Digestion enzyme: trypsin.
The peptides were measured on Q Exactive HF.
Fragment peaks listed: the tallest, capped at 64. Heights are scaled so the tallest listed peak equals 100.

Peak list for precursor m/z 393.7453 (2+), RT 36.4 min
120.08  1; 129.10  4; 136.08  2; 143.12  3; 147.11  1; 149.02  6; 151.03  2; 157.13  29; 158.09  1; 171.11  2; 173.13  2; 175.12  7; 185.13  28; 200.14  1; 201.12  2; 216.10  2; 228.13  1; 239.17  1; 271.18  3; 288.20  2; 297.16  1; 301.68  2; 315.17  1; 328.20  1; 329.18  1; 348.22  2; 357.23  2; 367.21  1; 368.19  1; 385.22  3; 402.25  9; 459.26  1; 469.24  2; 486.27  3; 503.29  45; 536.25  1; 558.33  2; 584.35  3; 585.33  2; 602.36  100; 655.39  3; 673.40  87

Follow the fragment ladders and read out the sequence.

Precursor: m/z 393.7453; charge: 2+; neutral mass: 785.476 Da.

y fragments, read from the C-terminus, starting with one water and one proton (19.018):
y1 175.12: +156.10 = R
y2 288.20: +113.08 = L/I
y3 402.25: +114.05 = N
y4 503.29: +101.04 = T
y5 602.36: +99.07 = V
y6 673.40: +71.04 = A
Subtract the last y ion from the whole peptide (MH+): 113.08 = L/I

Peptide matched to the spectrum: IAVTNLR, computed mass 785.476 Da. Note that the steps do not separate L from I.

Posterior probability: 99%
Annotated peaks:
175.12 y1+
288.20 y2+
402.25 y3+
503.29 y4+
602.36 y5+
301.68 y5++
673.40 y6+
185.13 b2+
158.09 y1-NH3+
271.18 y2-NH3+
385.22 y3-NH3+
486.27 y4-NH3+
584.35 y5-H2O+
585.33 y5-NH3+
655.39 y6-H2O+
328.20 y6-H2O++
157.13 a2+
143.12 int. AV-CO
171.11 int. AV
173.13 int. VT-CO
200.14 int. NL-CO
201.12 int. VT
216.10 int. TN
228.13 int. NL
297.16 int. VTN-H2O
315.17 int. VTN
329.18 int. TNL